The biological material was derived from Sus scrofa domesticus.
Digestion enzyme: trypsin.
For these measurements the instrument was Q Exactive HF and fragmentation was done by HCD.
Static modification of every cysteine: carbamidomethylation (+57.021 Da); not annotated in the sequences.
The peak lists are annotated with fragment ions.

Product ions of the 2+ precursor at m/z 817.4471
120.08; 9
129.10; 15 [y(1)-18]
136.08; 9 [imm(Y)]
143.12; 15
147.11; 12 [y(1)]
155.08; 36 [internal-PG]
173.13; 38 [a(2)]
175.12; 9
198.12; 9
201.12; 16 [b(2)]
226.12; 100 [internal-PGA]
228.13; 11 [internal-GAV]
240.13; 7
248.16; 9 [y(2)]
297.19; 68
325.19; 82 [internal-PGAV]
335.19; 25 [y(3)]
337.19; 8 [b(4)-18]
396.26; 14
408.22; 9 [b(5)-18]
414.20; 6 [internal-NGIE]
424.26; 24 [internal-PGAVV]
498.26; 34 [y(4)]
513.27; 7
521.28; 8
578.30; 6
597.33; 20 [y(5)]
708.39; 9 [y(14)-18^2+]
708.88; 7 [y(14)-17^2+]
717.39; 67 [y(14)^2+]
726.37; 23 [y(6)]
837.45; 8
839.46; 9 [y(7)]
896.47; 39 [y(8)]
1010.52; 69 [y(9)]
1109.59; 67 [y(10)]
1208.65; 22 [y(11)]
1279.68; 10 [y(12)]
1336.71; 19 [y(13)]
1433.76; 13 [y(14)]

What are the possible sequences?
SLPGAVVNGIEVYSTK
Conf.: 99%
Other candidates: nothing close

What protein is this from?
Inter-alpha-trypsin inhibitor heavy chain H3 (ITIH3, A0A8D1VC03), residues 34 to 49 (not unique: other genes encoding it, 3).

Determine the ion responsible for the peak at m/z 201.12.
m/z 201.12 is identified as b(2), representing the first 2 residues (SL), charge 1+.